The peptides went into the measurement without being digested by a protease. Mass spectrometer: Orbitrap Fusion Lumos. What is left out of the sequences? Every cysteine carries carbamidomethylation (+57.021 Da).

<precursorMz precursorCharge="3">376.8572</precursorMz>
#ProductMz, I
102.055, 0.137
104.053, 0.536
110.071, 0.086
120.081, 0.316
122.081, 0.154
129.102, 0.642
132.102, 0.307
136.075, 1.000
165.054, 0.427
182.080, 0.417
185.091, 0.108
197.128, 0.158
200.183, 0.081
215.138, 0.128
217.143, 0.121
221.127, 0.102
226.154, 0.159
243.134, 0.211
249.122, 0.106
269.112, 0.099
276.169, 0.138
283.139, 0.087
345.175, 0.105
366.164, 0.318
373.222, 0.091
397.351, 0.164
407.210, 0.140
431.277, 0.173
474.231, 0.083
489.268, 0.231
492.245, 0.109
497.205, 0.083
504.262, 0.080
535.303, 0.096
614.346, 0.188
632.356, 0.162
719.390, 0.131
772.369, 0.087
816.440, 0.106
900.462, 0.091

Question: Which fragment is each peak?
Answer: 182.080 is y1 | 269.112 is y2 | 366.164 is y3 | 497.205 is y4 | 772.369 is y6 | 900.462 is y7 | 504.262 is b4 | 632.356 is b5 | 614.346 is b5-H2O | 185.091 is int PS | 226.154 is int PK | 276.169 is int KF | 373.222 is int PKF | 407.210 is int FKM | 535.303 is int KFKM | 104.053 is imm. M | 120.081 is imm. F | 136.075 is imm. Y

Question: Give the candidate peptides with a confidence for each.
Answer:
- MPKFKMPSY (near certain, 99%)

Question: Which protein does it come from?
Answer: Protein AHNAK2 (AHNAK2, Q8IVF2, Homo sapiens), residues 3310 to 3318.

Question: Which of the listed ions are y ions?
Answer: y1, y2, y3, y4, y6 and y7.

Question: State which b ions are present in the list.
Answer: b4 and b5.

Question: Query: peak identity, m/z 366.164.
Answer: The peak at m/z 366.164 comes from y3, that is, the last 3 residues (PSY), charge 1+.